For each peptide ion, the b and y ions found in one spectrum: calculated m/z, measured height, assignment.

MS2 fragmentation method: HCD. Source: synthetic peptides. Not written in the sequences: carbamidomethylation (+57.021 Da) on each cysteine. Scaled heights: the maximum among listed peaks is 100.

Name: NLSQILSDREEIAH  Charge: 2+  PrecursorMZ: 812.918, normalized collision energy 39
[156.077, 100] [y_1]
[227.114, 28] [y_2]
[228.134, 46] [b_2]
[315.166, 10] [b_3]
[340.198, 3] [y_3]
[443.225, 5] [b_4]
[469.241, 2] [y_4]
[556.309, 4] [b_5]
[598.283, 2] [y_5]
[754.384, 13] [y_6]
[869.411, 4] [y_7]
[956.443, 14] [y_8]
[1027.553, 4] [b_9]
[1069.527, 23] [y_9]
[1156.596, 3] [b_10]
[1182.611, 14] [y_10]
[1285.638, 15] [b_11]
[1310.670, 5] [y_11]
[1397.702, 13] [y_12]
[1398.722, 7] [b_12]
[1469.759, 2] [b_13]

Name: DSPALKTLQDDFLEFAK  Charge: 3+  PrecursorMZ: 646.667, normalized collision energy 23
[203.066, 32] [b_2]
[494.261, 9] [y_4]
[556.767, 5] [y_9++]
[607.345, 14] [y_5]
[727.880, 18] [y_12++]
[754.413, 9] [y_6]
[784.422, 23] [y_13++]
[819.940, 23] [y_14++]
[868.467, 100] [y_15++]
[984.467, 14] [y_8]

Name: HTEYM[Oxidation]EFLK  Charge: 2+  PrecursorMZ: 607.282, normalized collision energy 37
[147.113, 100] [y_1]
[239.114, 87] [b_2]
[260.197, 54] [y_2]
[266.114, 2] [b_4++]
[339.631, 21] [b_5++]
[368.156, 25] [b_3]
[404.153, 17] [b_6++]
[407.265, 41] [y_3]
[531.220, 47] [b_4]
[536.308, 17] [y_4]
[678.255, 26] [b_5]
[683.343, 5] [y_5]
[807.298, 50] [b_6]
[846.407, 6] [y_6]
[954.366, 9] [b_7]
[975.449, 8] [y_7]
[1076.497, 8] [y_8]

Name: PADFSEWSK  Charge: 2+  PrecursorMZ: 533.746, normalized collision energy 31
[147.113, 34] [y_1]
[169.097, 52] [b_2]
[234.145, 26] [y_2]
[284.124, 45] [b_3]
[420.224, 35] [y_3]
[431.193, 10] [b_4]
[518.225, 5] [b_5]
[549.267, 9] [y_4]
[636.299, 29] [y_5]
[647.267, 11] [b_6]
[783.367, 36] [y_6]
[833.346, 3] [b_7]
[898.394, 99] [y_7]
[920.378, 2] [b_8]
[969.431, 100] [y_8]

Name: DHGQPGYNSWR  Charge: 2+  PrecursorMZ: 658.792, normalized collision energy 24
[175.119, 6] [y_1]
[253.093, 60] [b_2]
[310.115, 14] [b_3]
[361.198, 1] [y_2]
[438.173, 72] [b_4]
[440.209, 2] [y_7++]
[448.230, 2] [y_3]
[535.226, 2] [b_5]
[562.273, 3] [y_4]
[601.279, 16] [y_10++]
[725.337, 3] [y_5]
[755.311, 2] [b_7]
[782.358, 4] [y_6]
[879.411, 100] [y_7]
[1007.469, 10] [y_8]
[1064.491, 45] [y_9]

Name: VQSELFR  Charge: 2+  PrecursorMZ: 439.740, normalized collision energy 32
[175.119, 25] [y_1]
[228.134, 11] [b_2]
[315.166, 2] [b_3]
[322.187, 10] [y_2]
[435.271, 18] [y_3]
[564.314, 11] [y_4]
[651.346, 100] [y_5]
[779.405, 22] [y_6]

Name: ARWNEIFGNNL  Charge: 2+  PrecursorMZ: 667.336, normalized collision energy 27
[132.102, 9] [y_1]
[228.146, 3] [b_2]
[246.145, 19] [y_2]
[360.188, 6] [y_3]
[385.701, 3] [b_6++]
[414.225, 3] [b_3]
[417.209, 7] [y_4]
[459.235, 7] [b_7++]
[528.268, 8] [b_4]
[544.767, 9] [b_9++]
[564.278, 20] [y_5]
[601.789, 31] [b_10++]
[657.310, 39] [b_5]
[677.362, 4] [y_6]
[770.394, 100] [b_6]
[917.463, 85] [b_7]
[974.484, 21] [b_8]
[1088.527, 45] [b_9]
[1202.570, 15] [b_10]